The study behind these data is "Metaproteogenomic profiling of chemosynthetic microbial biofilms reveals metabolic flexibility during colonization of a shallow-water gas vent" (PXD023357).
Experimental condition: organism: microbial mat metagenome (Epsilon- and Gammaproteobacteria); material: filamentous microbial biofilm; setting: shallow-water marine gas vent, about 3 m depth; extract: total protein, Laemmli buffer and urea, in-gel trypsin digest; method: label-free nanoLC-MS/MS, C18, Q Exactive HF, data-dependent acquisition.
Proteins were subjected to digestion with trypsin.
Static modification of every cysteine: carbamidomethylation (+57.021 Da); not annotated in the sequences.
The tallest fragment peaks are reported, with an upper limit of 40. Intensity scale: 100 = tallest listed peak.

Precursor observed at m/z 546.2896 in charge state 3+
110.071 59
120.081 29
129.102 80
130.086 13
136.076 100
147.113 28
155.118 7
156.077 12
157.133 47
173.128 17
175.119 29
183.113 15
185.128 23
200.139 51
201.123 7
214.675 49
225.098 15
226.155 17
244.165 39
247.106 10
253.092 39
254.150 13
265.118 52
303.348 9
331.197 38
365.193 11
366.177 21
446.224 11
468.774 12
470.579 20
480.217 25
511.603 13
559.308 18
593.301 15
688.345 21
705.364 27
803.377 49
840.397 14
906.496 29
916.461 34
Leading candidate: NLHDIKIDELDSPK - very high
Modifications: none | Formula: C71H117N19O25 | Calculated monoisotopic mass: 1635.8468 Da | Precursor error: +0.1 ppm | Explained intensity: 52% | Backbone bonds with an ion: 12 of 13 | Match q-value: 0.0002 | Order taken from the database: N1-L2
Peak labels: {"129.102": "y1-H2O", "110.071": "imm. H", "200.139": "a2", "803.377": "y7", "244.165": "y2", "331.197": "y3", "916.461": "y8", "147.113": "y1", "705.364": "y12++", "480.217": "b4", "688.345": "y6", "366.177": "internal LHD", "470.579": "y12+++", "559.308": "y5", "226.155": "y2-H2O", "593.301": "b5", "130.086": "y1-NH3", "446.224": "y4", "365.193": "b3"}